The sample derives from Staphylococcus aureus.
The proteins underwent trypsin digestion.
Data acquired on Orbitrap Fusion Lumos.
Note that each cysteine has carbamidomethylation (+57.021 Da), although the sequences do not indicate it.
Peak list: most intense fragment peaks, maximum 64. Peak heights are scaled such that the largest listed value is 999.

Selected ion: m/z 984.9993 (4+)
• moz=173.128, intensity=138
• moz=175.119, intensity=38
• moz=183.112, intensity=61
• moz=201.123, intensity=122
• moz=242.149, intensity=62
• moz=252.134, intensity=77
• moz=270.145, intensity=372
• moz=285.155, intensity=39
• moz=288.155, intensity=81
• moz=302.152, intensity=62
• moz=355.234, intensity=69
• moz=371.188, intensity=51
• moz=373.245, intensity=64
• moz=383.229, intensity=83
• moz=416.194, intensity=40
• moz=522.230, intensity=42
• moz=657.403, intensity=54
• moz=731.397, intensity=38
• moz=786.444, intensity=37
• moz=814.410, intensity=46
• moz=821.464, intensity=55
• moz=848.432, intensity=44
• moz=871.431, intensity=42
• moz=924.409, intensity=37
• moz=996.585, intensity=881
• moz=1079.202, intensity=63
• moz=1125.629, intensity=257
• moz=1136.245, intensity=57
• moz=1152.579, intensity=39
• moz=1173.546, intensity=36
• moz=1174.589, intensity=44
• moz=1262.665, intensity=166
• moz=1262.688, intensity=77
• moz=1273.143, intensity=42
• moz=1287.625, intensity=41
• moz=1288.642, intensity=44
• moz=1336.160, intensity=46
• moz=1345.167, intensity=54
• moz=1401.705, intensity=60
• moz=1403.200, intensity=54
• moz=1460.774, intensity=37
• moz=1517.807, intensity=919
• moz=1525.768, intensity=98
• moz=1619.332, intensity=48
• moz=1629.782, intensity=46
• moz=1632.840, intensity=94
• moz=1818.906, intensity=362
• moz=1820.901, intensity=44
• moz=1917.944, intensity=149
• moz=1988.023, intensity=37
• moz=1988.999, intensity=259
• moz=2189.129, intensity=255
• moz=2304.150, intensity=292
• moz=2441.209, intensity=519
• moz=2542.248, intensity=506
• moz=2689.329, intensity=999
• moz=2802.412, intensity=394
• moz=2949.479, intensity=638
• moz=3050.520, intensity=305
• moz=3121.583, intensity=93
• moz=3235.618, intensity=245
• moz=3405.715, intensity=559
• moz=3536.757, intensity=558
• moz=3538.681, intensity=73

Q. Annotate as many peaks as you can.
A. 175.119: y(1), 657.403: y(6), 786.444: y(7), 996.585: y(9), 1125.629: y(10), 1262.688: y(11), 1460.774: y(13), 1517.807: y(14), 1632.840: y(15), 1818.906: y(17), 1917.944: y(18), 1988.999: y(19), 2189.129: y(21), 2304.150: y(22), 1152.579: y(22)++, 2441.209: y(23), 814.410: y(23)+++, 2542.248: y(24), 2689.329: y(25), 1345.167: y(25)++, 2802.412: y(26), 1401.705: y(26)++, 2949.479: y(27), 3050.520: y(28), 1525.768: y(28)++, 3121.583: y(29), 3235.618: y(30), 1079.202: y(30)+++, 3405.715: y(32), 3536.757: y(33), 201.123: b(2), 288.155: b(3), 1287.625: b(25)++, 1174.589: b(33)+++, 1336.160: y(25)-H2O++, 183.112: b(2)-H2O, 270.145: b(3)-H2O, 383.229: b(4)-H2O, 173.128: a(2), 242.149: QL internal, 285.155: GLN internal, 302.152: IMG internal, 355.234: LAGL internal, 416.194: MGLN internal

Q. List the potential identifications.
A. LSSIMGLNATFIFTHDSIAVGEDGPTHEPIEQLAGLR
Estimated confidence: high

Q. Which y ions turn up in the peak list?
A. y1, y6, y7, y9, y10, y11, y13, y14, y15, y17, y18, y19, y21, y22, y23, y24, y25, y26, y27, y28, y29, y30, y32 and y33.